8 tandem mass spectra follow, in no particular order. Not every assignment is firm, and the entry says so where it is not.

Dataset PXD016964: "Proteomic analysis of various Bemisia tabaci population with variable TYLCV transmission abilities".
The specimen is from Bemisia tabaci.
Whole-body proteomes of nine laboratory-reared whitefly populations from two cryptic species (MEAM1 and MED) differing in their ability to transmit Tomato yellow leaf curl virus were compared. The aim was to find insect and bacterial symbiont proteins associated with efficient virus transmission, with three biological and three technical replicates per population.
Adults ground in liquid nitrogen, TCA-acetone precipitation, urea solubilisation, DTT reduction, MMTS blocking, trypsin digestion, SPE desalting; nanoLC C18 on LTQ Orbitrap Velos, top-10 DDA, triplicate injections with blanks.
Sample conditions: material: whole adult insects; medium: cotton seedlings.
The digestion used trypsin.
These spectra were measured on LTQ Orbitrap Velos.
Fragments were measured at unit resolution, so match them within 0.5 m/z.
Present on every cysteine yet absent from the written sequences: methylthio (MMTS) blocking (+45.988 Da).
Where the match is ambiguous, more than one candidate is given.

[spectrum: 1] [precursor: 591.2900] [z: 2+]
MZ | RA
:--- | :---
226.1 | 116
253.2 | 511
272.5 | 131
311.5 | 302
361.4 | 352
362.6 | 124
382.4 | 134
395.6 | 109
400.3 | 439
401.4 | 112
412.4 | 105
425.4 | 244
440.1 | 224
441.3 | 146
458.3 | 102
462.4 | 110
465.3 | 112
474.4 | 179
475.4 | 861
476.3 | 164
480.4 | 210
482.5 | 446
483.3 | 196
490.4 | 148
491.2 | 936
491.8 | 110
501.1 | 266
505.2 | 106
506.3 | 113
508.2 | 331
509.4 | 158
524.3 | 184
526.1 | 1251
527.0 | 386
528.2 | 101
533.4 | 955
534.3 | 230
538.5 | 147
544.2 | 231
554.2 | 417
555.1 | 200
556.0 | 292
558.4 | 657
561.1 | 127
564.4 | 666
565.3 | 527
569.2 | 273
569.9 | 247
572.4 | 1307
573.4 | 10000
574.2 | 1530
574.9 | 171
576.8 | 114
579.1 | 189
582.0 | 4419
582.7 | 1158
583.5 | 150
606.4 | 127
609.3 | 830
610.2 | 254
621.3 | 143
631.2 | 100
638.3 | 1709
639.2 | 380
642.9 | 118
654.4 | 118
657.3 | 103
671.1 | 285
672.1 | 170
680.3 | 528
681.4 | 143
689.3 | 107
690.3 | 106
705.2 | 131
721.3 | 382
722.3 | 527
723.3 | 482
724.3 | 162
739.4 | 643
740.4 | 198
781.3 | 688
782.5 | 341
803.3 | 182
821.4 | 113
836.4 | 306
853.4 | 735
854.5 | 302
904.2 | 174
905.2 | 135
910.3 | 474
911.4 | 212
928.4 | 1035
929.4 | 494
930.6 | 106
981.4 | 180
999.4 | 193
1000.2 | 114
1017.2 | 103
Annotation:
475.4 → y4
638.3 → y5 +Y
739.4 → y6 +T
853.4 → y7 +N
491.2 → y8²⁺ +Q
544.2 → b5
721.3 → y6-H2O
722.3 → y6-NH3
836.4 → y7-NH3
526.1 → b5-H2O
582.0 → prec-H2O²⁺
476.3 → y4 M+1
527.0 → b5-H2O M+1
639.2 → y5 M+1
740.4 → y6 M+1
854.5 → y7 M+1
Peptide matches:
  EAQNTYNTLK (very likely)

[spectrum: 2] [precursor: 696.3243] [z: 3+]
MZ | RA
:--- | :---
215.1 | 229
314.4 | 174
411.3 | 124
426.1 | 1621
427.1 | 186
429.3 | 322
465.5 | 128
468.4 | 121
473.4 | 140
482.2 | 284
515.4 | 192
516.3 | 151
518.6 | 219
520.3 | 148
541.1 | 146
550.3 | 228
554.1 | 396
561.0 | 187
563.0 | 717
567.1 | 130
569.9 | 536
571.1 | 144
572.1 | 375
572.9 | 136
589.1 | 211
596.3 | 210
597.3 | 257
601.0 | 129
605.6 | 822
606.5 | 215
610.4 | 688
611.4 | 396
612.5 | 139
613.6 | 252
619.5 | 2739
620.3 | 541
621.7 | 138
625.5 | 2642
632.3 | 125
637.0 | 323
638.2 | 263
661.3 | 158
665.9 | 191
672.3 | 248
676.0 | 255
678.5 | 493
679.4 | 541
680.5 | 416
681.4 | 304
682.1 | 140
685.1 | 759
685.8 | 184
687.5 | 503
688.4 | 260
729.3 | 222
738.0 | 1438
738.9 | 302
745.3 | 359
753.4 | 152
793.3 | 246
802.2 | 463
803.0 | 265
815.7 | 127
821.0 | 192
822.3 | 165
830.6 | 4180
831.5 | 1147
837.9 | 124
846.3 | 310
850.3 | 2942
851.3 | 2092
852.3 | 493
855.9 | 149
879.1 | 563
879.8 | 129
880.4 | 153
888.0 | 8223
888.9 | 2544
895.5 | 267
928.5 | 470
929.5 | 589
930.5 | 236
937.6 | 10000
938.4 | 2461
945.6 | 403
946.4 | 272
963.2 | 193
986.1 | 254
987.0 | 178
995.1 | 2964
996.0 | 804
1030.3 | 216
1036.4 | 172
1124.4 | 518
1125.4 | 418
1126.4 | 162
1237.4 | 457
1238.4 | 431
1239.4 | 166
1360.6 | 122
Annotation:
850.3 → y7
426.1 → y7²⁺
482.2 → y8²⁺ +I
937.6 → y17²⁺
625.5 → y17³⁺
1124.4 → b11
619.5 → b12²⁺ +I
1125.4 → b11 M+1
Peptide matches:
  LVHSVGTEDGEIPDNFDSR (very likely)

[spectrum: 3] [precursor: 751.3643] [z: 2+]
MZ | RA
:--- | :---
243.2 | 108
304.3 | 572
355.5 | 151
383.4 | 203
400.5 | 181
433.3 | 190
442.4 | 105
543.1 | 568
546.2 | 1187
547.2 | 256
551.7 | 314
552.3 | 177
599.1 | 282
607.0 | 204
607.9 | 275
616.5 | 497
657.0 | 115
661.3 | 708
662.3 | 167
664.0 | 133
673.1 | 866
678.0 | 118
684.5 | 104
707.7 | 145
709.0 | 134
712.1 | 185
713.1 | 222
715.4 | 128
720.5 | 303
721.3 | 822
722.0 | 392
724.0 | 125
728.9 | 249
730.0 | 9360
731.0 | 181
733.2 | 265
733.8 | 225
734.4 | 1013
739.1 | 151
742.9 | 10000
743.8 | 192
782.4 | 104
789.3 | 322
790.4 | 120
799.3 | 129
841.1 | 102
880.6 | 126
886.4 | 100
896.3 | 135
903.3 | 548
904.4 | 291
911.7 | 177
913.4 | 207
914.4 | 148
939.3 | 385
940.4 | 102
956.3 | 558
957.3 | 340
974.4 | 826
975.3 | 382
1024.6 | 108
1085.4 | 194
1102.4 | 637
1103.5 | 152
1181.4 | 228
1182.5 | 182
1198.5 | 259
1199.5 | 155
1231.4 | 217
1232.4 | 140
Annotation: none
Peptide matches: unknown

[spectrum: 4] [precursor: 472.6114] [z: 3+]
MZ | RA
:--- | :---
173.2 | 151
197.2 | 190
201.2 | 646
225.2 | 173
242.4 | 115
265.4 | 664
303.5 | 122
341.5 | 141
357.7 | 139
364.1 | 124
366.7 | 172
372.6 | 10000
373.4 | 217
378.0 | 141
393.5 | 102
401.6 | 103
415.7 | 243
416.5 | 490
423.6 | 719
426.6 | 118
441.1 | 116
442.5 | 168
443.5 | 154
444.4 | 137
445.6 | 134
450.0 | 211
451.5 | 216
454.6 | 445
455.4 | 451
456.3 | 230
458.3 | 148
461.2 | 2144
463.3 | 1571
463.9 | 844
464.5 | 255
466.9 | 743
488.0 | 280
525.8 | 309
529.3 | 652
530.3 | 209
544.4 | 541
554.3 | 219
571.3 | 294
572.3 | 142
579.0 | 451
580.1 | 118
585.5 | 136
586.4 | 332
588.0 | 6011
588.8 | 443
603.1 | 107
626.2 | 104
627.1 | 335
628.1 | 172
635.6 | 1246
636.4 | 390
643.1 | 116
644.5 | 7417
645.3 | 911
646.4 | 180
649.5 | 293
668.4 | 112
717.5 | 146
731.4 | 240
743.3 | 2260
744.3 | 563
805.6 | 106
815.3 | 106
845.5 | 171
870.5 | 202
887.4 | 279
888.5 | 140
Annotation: none
Peptide matches: unknown

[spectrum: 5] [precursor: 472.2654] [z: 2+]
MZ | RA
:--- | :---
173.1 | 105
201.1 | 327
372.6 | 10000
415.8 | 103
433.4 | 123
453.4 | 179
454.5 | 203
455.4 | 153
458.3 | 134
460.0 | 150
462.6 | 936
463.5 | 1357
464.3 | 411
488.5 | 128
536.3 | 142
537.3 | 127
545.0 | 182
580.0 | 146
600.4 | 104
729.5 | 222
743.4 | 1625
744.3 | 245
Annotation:
743.4 → y7
372.6 → y7²⁺
201.1 → b2 +LS
463.5 → prec-H2O²⁺
744.3 → y7 M+1
Peptide matches:
  LSPGTFPPK (toss-up)

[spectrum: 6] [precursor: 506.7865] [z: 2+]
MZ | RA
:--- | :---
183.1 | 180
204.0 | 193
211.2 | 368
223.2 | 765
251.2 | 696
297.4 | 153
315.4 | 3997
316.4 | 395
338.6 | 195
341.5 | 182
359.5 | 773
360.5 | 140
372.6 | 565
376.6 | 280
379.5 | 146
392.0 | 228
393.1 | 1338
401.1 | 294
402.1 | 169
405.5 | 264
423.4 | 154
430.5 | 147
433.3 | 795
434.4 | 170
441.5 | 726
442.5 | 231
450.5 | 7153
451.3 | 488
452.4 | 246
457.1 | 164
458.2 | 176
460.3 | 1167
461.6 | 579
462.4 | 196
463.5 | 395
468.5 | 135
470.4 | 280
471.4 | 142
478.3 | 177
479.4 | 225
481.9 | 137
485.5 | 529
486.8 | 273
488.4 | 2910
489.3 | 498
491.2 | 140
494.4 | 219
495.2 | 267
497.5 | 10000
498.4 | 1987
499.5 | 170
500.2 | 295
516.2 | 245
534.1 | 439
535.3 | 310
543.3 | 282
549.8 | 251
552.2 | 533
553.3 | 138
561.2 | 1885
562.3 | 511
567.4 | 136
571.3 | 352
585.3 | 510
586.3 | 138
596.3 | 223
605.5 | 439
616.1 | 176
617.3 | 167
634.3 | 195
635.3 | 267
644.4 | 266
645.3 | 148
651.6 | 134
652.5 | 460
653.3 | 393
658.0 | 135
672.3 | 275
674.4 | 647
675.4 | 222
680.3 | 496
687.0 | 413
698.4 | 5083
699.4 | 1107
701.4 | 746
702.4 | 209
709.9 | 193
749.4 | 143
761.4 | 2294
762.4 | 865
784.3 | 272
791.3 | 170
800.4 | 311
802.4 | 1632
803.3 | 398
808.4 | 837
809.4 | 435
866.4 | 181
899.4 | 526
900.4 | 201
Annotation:
315.4 → y3 +PAK
543.3 → y5 +ID
644.4 → y6 +T
701.4 → y7 +G
802.4 → y8 +T
450.5 → y9²⁺ +P
211.2 → b2 +IP
470.4 → b5 +TGT
698.4 → b7 +ID
680.3 → b7-H2O
497.5 → prec-H2O²⁺
645.3 → y6 M+1
699.4 → b7 M+1
702.4 → y7 M+1
803.3 → y8 M+1
Peptide matches:
  IPTGTIDPAK (very likely)

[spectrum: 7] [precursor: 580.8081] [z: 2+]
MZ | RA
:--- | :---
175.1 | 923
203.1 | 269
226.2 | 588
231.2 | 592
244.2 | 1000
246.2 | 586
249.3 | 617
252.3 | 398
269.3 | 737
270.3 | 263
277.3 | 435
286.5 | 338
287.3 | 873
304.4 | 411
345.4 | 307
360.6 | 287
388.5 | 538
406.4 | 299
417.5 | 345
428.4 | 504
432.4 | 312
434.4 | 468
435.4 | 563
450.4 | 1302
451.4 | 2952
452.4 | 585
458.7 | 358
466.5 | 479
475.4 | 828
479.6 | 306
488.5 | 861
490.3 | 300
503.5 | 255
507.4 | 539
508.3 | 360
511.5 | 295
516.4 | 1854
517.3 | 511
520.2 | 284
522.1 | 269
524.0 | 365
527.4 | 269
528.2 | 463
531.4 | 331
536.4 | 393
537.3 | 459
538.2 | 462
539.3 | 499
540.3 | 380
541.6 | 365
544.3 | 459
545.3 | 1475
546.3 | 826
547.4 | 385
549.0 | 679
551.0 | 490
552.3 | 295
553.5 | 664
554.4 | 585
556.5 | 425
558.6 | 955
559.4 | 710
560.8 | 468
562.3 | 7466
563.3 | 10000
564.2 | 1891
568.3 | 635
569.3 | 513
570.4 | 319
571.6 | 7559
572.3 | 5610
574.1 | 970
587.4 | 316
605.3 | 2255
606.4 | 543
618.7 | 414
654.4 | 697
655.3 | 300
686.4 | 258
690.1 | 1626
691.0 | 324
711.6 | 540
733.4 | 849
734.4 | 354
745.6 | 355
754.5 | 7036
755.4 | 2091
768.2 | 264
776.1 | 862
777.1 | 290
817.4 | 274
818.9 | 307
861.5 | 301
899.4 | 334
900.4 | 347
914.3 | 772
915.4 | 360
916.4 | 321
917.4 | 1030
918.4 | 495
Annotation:
244.2 → y2 +PK
605.3 → y5 +PYT
733.4 → y6 +K
861.5 → y7 +Q
488.5 → y8²⁺ +N
545.3 → y9²⁺ +N
917.4 → b8
538.2 → b5-H2O
899.4 → b8-H2O
900.4 → b8-NH3
571.6 → prec-H2O²⁺
606.4 → y5 M+1
734.4 → y6 M+1
918.4 → b8 M+1
Peptide matches:
  ANNQKPYTPK (near certain)

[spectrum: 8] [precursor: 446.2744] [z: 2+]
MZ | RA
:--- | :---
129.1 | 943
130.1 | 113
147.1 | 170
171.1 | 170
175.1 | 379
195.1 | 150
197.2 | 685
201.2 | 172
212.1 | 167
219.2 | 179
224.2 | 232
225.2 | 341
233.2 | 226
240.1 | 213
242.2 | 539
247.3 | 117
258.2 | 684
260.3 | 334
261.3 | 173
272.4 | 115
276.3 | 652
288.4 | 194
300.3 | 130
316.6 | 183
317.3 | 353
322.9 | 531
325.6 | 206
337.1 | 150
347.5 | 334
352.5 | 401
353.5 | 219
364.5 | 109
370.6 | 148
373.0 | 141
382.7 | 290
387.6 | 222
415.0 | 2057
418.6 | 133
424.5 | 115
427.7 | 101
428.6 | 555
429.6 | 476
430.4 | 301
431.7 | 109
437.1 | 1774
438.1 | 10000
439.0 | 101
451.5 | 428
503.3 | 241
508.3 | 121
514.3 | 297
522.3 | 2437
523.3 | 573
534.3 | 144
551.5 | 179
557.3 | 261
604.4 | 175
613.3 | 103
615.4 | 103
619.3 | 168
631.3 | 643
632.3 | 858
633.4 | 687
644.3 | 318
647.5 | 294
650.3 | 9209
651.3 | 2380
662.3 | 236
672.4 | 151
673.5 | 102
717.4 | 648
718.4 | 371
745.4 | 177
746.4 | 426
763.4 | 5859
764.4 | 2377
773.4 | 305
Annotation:
175.1 → y1 +R
522.3 → y4 +AYI
650.3 → y5 +Q
763.4 → y6 +I
242.2 → b2 +KI
717.4 → b6
632.3 → y5-H2O
746.4 → y6-NH3
224.2 → b2-H2O
225.2 → b2-NH3
437.1 → prec-H2O²⁺
438.1 → prec-NH3²⁺
523.3 → y4 M+1
651.3 → y5 M+1
718.4 → b6 M+1
764.4 → y6 M+1
Peptide matches:
  KIQAYIR (very likely)